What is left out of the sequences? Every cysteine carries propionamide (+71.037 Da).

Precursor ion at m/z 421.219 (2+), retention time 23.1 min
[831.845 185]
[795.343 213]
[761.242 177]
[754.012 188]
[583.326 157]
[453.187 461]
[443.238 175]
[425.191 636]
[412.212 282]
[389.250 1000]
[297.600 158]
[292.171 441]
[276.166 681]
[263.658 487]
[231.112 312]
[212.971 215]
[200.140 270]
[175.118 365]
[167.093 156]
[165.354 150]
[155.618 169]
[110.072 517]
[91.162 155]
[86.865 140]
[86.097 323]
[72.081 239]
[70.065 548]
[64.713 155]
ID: (pyro)-QFGHLTR
ID confidence: 0.99
Mods: cyclisation to pyroglutamate on the N-terminus; Formula: C38H56N12O10; Explained intensity: 63%
Fragment ions: 86.097 -> immonium L/I, 110.072 -> immonium H, 175.118 -> y1+, 231.112 -> a2+, 263.658 -> y4++, 276.166 -> y2+, 292.171 -> y5++, 389.250 -> y3+, 412.212 -> parent-H2O++, 425.191 -> a4+, 453.187 -> b4+, 583.326 -> y5+

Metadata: The specimen is from Bos taurus. The sample: strain: German Holstein; material: kidney cortex and medulla; medium: total mixed ration, 15% crude protein. The sample was digested using trypsin. Instrument for these spectra: Q Exactive HF.